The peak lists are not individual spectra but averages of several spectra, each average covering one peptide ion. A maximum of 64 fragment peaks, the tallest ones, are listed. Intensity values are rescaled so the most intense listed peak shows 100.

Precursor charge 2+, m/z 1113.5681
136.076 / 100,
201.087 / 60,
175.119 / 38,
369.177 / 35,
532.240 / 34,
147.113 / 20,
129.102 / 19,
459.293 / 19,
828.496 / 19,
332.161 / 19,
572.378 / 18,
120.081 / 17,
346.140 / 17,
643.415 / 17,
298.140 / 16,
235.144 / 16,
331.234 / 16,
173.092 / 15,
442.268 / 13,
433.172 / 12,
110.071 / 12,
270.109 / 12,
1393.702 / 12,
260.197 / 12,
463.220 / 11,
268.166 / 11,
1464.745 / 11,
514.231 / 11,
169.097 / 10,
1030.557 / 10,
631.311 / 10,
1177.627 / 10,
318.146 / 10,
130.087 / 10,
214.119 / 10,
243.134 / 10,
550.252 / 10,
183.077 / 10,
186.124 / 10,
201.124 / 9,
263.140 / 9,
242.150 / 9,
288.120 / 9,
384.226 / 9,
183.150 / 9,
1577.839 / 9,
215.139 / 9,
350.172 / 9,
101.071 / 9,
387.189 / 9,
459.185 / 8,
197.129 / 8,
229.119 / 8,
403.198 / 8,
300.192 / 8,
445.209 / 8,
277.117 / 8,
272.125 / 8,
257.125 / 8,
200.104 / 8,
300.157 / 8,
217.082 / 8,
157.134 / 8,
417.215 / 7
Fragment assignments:
mz,ion
147.113,y1
260.197,y2
331.234,y3
459.293,y4
572.378,y5
643.415,y6
828.496,y8
1030.557,y10
1177.627,y11
1393.702,y13
1464.745,y14
201.087,b2
463.220,b4
550.252,b5
129.102,y1-H2O
130.087,y1-NH3
442.268,y4-NH3
183.077,b2-H2O
346.140,b3-H2O
445.209,b4-H2O
532.240,b5-H2O
631.311,b6-H2O
173.092,a2
200.104,int QA
217.082,int SE
235.144,int YV-CO
242.150,int LQ
257.125,int GQA
263.140,int YV
270.109,int ASE-H2O
277.117,int EF
288.120,int ASE
300.192,int SVL
332.161,int YVS-H2O
350.172,int YVS
384.226,int ALQA
101.071,imm. Q
120.081,imm. F
136.076,imm. Y
Peptide matches:
#1 EAYVSVLASEFSDGQALQALK 0.99
Chemical formula: C99H156N24O34
Matched intensity: 69%
Backbone bonds with an ion: 14 of 20
Source protein: Bifunctional aldehyde-alcohol dehydrogenase AdhE (adhE, P0A9Q7)
Protein's organism: Escherichia coli

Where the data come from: The origin of the sample is Escherichia coli. The peptide ions were fragmented by HCD.